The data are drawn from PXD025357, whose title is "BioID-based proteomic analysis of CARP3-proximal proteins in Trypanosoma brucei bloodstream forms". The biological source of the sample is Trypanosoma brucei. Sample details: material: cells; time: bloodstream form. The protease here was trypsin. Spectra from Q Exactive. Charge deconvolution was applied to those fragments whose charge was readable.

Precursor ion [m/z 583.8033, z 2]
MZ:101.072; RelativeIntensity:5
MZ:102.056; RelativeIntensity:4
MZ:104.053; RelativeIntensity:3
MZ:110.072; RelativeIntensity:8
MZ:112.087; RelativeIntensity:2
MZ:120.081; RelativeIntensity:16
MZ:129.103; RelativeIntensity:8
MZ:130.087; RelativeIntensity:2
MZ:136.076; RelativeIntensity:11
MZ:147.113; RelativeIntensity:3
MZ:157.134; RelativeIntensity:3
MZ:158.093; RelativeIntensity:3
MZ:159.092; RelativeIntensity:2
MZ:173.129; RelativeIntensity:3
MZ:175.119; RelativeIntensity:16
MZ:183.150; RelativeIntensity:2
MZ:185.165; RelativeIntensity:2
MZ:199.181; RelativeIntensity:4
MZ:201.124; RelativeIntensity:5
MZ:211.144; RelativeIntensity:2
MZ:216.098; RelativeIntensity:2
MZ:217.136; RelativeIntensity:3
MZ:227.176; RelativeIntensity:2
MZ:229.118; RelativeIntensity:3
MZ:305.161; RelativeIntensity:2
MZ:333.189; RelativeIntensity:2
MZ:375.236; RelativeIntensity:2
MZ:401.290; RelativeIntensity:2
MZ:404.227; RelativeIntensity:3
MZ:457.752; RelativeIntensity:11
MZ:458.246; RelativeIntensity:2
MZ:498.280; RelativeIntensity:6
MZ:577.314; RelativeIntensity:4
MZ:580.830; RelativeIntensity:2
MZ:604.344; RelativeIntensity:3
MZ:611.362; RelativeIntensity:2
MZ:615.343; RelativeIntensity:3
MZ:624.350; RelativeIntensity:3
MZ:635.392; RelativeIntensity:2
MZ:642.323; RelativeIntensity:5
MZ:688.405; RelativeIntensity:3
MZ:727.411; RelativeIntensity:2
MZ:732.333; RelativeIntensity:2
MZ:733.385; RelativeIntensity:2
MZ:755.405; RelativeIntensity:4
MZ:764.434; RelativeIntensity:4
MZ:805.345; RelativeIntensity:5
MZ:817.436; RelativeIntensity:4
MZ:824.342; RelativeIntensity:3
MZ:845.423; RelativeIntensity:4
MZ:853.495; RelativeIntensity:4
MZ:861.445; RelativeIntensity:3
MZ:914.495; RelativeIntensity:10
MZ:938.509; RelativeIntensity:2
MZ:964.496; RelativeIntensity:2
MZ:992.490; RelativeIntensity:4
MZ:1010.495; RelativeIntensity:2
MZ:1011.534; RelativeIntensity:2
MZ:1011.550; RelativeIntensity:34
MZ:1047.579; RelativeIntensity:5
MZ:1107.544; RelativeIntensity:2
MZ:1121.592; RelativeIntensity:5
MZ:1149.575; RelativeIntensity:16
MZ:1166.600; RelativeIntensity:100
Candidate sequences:
- RMDELSIFR (0.99)
Modified residues: none; Molecular formula: C50H83N15O15S; Share of listed intensity explained: 43%; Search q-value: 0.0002; Measured neutral mass: 1165.592 Da
Annotated peaks: 102.056: imm(E), 104.053: imm(M), 112.087: imm(R-NH3), 120.081: imm(F), 158.093: y1-NH3, 175.119: y1, 305.161: y2-NH3, 635.392: y5, 732.333: b6, 764.434: y6, 845.423: b7, 861.445: y7-H2O, 964.496: a8, 992.490: b8, 1010.495: y8, 1166.600: precursor